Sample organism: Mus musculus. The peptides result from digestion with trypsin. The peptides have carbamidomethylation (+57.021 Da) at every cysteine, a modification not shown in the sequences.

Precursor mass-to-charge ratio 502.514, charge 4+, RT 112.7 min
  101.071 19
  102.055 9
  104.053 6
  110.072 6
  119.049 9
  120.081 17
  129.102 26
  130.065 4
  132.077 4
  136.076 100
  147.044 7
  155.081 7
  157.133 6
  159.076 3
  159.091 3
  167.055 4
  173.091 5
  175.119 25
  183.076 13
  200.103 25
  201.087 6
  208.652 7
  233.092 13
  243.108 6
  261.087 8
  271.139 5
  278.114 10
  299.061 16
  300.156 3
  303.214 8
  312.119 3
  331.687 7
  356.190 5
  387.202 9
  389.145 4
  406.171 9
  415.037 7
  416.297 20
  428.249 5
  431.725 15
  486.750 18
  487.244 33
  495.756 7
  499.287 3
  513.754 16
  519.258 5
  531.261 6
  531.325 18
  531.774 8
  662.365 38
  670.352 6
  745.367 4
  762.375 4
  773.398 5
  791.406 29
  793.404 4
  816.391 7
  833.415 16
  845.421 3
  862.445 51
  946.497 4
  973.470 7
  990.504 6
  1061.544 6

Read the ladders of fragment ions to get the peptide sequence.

Precursor m/z = 502.514, charge = 4+, neutral mass = 2006.027 Da.

y ladder (C-terminus first), start = water + proton (19.018):
y1 175.119: +156.101 = R
y2 303.214: +128.095 = K
y3 416.297: +113.083 = L/I
y4 531.325: +115.028 = D
y5 662.365: +131.040 = M
y6 791.406: +129.041 = E
y7 862.445: +71.039 = A
y8 990.504: +128.059 = Q
y9 1061.544: +71.040 = A
End of the y ladder to MH+: 945.49 = residues left unassigned

We read the b series from the N-terminus, starting from a proton (1.007):
b2 278.114: +277.107 = a gap that may be N + Y (this step gives no order)
b3 406.171: +128.057 = Q
b4 519.258: +113.087 = L/I
b6 762.375: +243.117 = a gap that may be D + K, or G + W, or R + S (this step gives no order)
b7 833.415: +71.040 = A
b8 946.497: +113.082 = L/I

Sequence with mass gaps: [277.107 Da]QL[243.117 Da]ALAQAEMDLKR. I and L are not distinguished.

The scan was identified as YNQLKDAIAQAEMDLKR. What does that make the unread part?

YN weighs 277.106, for the gap of 277.107.
KD weighs 243.122, for the gap of 243.117.
Peptide mass: 2006.026 Da (calculated).

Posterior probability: 0.99
Identified fragments: 101.071 imm. Q, 102.055 imm. E, 104.053 imm. M, 136.076 imm. Y, 173.091 int(AE-CO), 175.119 y1, 183.076 int(AE-H2O), 200.103 int(AQ), 201.087 int(AE), 208.652 y3^2, 243.108 int(NQ), 261.087 b2-NH3, 271.139 int(AQA), 278.114 b2, 300.156 int(DAI), 303.214 y2, 331.687 y5^2, 356.190 int(NQL), 387.202 y6-H2O^2, 389.145 b3-NH3, 406.171 b3, 416.297 y3, 428.249 int(LKDA), 431.725 y7^2, 486.750 y8-H2O^2, 487.244 y8-NH3^2, 495.756 y8^2, 519.258 b4, 531.325 y4, 662.365 y5, 762.375 b6, 773.398 y6-H2O, 791.406 y6, 816.391 b7-NH3, 833.415 b7, 845.421 y7-NH3, 862.445 y7, 946.497 b8, 973.470 y8-NH3, 990.504 y8, 1061.544 y9